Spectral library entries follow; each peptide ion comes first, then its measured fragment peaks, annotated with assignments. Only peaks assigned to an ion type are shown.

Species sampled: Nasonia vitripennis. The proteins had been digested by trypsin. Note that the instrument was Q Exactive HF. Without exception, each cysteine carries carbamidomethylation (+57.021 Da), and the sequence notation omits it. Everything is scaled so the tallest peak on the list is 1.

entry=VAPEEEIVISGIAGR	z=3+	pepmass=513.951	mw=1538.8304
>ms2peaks
867.445  0.166 <b8>,
772.467  0.133 <y8>,
768.377  0.265 <b7>,
697.338  0.357 <internal PEEEIV>,
673.394  0.467 <y7>,
655.288  0.163 <b6>,
598.268  0.300 <internal PEEEI>,
560.314  1.000 <y6>,
485.186  0.282 <internal PEEE>,
473.280  0.504 <y5>,
416.259  0.081 <y4>,
356.143  0.158 <internal PEE>,
303.178  0.270 <y3>,
175.119  0.265 <y1>,
171.113  0.236 <b2>,
158.092  0.066 <y1-NH3>,
143.117  0.452 <a2>
END
Match probability: 99%

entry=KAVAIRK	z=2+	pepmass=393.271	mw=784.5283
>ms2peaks
657.441  0.249 <y6>,
640.409  0.015 <y6-NH3>,
586.403  0.262 <y5>,
416.297  0.058 <y3>,
384.759  0.289 <parent-NH3++>,
329.225  0.174 <y6++>,
320.711  0.072 <y6-NH3++>,
303.213  0.015 <y2>,
299.209  0.015 <b3>,
282.180  0.021 <b3-NH3>,
242.149  0.015 <internal AVA>,
200.139  0.074 <b2>,
183.112  0.099 <b2-NH3>,
182.128  0.025 <b2-H2O>,
147.113  0.022 <y1>,
130.087  0.026 <y1-NH3>,
129.102  0.935 <y1-H2O>,
101.108  0.076 <a1>,
86.097  0.113 <immonium L/I>,
84.081  1.000 <immonium K-NH3>,
72.081  0.356 <immonium V>
END
Match probability: 99%

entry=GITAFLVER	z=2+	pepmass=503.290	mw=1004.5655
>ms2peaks
835.464  0.325 <y7>,
734.417  0.221 <y6>,
663.380  0.461 <y5>,
516.314  0.203 <y4>,
403.230  0.177 <y3>,
332.193  0.020 <y5++>,
325.186  0.106 <b4-H2O>,
320.159  0.024 <internal TAF>,
304.160  0.063 <y2>,
287.135  0.020 <y2-NH3>,
272.160  0.104 <b3>,
261.157  0.055 <internal FL>,
254.149  0.140 <b3-H2O>,
244.164  0.018 <a3>,
233.163  0.056 <internal FL-CO>,
215.139  0.025 <internal IT>,
197.127  0.027 <internal IT-H2O>,
175.118  0.197 <y1>,
173.092  0.139 <internal TA>,
171.112  0.295 <b2>,
145.096  0.137 <internal TA-CO>,
143.117  0.687 <a2>,
120.081  0.306 <immonium F>,
102.055  0.058 <immonium E>,
86.097  1.000 <immonium L/I>,
84.045  0.068 <immonium E-H2O>,
74.060  0.067 <immonium T>,
72.081  0.202 <immonium V>
END
Match probability: 99%

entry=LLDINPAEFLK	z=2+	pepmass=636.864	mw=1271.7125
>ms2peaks
1159.641  0.081 <y10>,
1046.551  0.641 <y9>,
931.521  0.161 <y8>,
818.439  0.344 <y7>,
704.397  0.554 <y6>,
558.290  0.051 <internal PAEFL>,
536.307  0.069 <y4>,
456.244  0.042 <internal LDIN>,
445.205  0.097 <internal PAEF>,
412.181  0.046 <internal NPAE>,
407.263  0.129 <y3>,
343.159  0.072 <internal DIN>,
342.202  0.493 <b3>,
298.139  0.095 <internal PAE>,
260.196  0.041 <y2>,
229.117  0.102 <internal LD>,
228.134  0.065 <internal IN>,
227.175  0.357 <b2>,
201.123  0.199 <internal LD-CO>,
199.180  1.000 <a2>,
147.112  0.091 <y1>,
130.086  0.044 <y1-NH3>,
129.102  0.082 <y1-H2O>,
120.081  0.379 <immonium F>
END
Match probability: 99%